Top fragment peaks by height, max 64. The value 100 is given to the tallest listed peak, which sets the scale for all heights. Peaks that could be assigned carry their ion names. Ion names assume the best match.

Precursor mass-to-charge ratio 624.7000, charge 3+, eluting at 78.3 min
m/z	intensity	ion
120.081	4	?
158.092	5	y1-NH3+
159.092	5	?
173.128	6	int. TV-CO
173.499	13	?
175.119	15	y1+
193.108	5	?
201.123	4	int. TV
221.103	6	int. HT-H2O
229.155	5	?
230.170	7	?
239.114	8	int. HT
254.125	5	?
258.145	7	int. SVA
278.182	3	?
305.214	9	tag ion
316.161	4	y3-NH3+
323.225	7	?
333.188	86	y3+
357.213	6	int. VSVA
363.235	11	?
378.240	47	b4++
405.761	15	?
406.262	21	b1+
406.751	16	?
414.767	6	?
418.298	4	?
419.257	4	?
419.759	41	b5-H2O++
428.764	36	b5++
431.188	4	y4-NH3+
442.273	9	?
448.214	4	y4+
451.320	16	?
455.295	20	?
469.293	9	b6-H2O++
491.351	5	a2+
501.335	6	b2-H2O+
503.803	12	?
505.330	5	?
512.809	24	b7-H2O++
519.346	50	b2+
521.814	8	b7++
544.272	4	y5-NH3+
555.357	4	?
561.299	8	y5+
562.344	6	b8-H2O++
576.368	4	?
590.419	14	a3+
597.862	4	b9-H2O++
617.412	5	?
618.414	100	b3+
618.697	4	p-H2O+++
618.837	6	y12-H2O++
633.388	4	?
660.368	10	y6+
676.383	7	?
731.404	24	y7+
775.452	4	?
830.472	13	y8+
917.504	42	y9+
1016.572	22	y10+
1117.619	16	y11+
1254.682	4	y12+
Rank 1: [TMTpro]-TLVHTVSVAVIDGTR
How sure: secure, 99%
Theoretical neutral mass: 1871.0801 Da; Intensity explained: 77%; Bond coverage: 13 of 14; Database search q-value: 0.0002; Source protein: A-kinase anchor protein 12 (Akap12, Q5QD51); Protein positions: 867-881; Taxon: Rattus norvegicus; Precursor neutral mass: 1871.078 Da

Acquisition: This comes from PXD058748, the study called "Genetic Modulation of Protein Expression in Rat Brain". The sample was sourced from Rattus norvegicus. Sample conditions: material: whole brain. Protease for the digest: trypsin. Note that the data were acquired on Orbitrap Fusion with HCD fragmentation.